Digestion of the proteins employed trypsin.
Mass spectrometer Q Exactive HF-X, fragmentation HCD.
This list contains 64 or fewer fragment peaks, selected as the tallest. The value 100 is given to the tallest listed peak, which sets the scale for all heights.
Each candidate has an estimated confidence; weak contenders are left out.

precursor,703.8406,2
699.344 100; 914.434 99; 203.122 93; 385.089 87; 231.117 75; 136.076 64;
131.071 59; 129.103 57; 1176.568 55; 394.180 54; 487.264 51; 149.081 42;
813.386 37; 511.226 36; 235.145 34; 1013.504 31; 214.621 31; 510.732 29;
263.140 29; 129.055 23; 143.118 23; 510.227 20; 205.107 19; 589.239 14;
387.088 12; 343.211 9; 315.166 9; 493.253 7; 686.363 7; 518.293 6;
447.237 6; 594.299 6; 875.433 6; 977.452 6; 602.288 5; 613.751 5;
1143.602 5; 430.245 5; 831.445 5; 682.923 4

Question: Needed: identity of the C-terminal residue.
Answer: Arginine, symbol R.

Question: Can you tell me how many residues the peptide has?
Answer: The peptide has 13 residues.

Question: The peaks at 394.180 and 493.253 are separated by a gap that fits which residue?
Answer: Peak-to-peak difference 99.073; matches valine (V), residue mass 99.068.

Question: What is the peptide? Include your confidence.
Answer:
* MVYVTNPDGSPAR (almost certain)

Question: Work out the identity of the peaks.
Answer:
mz,ion
136.08,immonium Y
203.12,a2
231.12,b2
235.15,int(VY-CO)
263.14,int(VY)
315.17,int(VTN)
343.21,y3
394.18,b3
430.25,y4
487.26,y5
493.25,b4
594.30,b5
602.29,y6
699.34,y7
813.39,y8
914.43,y9
977.45,b9
1013.50,y10
1176.57,y11

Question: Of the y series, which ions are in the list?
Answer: y3, y4, y5, y6, y7, y8, y9, y10 and y11.

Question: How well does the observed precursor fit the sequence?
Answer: The expected m/z is 703.8403, making the error +0.5 ppm.